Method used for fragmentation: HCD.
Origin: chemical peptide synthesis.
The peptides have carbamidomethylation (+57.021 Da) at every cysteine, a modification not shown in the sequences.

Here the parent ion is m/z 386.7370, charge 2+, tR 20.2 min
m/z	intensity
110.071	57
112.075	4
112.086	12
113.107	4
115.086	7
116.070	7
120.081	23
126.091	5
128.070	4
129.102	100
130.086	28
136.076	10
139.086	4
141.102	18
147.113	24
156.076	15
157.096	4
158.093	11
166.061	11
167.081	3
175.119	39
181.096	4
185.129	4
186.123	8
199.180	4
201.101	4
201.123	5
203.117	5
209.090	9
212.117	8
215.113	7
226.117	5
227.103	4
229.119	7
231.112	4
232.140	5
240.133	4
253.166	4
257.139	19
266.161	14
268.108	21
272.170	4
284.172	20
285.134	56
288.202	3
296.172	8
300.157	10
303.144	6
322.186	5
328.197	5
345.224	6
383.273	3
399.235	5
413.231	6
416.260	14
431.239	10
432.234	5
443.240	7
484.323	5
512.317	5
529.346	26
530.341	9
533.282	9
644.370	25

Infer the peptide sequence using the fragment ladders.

Since the precursor at m/z 386.7370 has charge 2+, its neutral mass is 771.459 Da.

The y series is read from the C-terminus and starts from water plus a proton (19.018):
y1 175.119: +156.101 = R
y2 232.140: +57.021 = G
y3 345.224: +113.084 = L/I
y4 416.260: +71.036 = A
y5 529.346: +113.086 = L/I
y6 644.370: +115.024 = D
Spacing between the final y ion and MH+: 128.10 = K

For the matched peptide, KDLALGR, the calculated mass is 771.460 Da. Caveat: nothing in these steps tells L from I.

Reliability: secure
Peaks accounted for: {"175.119": "y1 +R", "232.140": "y2 +G", "345.224": "y3 +L", "416.260": "y4 +A", "529.346": "y5 +L", "644.370": "y6 +D", "158.093": "y1-NH3", "215.113": "y2-NH3", "328.197": "y3-NH3", "399.235": "y4-NH3", "512.317": "y5-NH3", "226.117": "b2-H2O", "227.103": "b2-NH3", "300.157": "internal DLA", "112.086": "immonium R-NH3"}